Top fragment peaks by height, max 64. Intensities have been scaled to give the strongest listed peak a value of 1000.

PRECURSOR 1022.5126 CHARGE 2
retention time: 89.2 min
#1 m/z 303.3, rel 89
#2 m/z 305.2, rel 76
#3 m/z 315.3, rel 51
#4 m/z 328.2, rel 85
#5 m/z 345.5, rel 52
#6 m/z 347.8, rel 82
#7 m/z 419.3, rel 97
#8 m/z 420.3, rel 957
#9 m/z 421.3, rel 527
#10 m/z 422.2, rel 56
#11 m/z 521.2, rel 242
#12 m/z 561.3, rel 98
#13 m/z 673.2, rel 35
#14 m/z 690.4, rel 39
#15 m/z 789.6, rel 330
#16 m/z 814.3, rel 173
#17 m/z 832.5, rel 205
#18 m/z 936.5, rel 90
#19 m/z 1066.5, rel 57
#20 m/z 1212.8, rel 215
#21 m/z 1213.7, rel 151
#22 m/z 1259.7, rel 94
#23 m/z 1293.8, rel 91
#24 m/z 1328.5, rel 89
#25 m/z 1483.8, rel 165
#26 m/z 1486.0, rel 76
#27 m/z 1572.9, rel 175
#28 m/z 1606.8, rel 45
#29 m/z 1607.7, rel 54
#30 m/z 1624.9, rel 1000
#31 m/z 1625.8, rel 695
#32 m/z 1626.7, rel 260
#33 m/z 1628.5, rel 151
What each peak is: 345.5 (y3); 561.3 (y5); 690.4 (y6); 789.6 (y7); 1212.8 (y10); 1624.9 (y14); 420.3 (b1); 832.5 (b5); 1483.8 (b10); 328.2 (y3-NH3); 673.2 (y6-NH3); 1606.8 (y14-H2O); 1607.7 (y14-NH3); 814.3 (b5-H2O); 1213.7 (y10 iso1); 1625.8 (y14 iso1)
Top hit: [iTRAQ8plex]-DPLSDFFEVESELGR - probable
Modified residues: an iTRAQ 8-plex tag on the N-terminus | Formula: C84[13C]7H138N21[15N]O31 | Calculated monoisotopic mass: 2043.0104 Da | Precursor mass error: +0.1 ppm | Intensity explained: 65% | Bonds covered: 6 of 14 | Observed mass: 2043.011 Da | Order not fixed by the main ion series: P2-D5, F6-E8, S11-E12, L13-R15

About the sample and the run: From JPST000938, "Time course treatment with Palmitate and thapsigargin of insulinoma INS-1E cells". This sample is of Rattus rattus origin. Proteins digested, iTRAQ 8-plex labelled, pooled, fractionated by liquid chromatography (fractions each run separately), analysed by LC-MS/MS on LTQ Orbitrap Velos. Sample details: material: INS-1E insulinoma cells; strain: INS-1E. Cleavage enzyme: trypsin. Fragmentation was carried out by CID, with LTQ Orbitrap Velos as the instrument. MS2 resolution: low (0.5 m/z tolerance).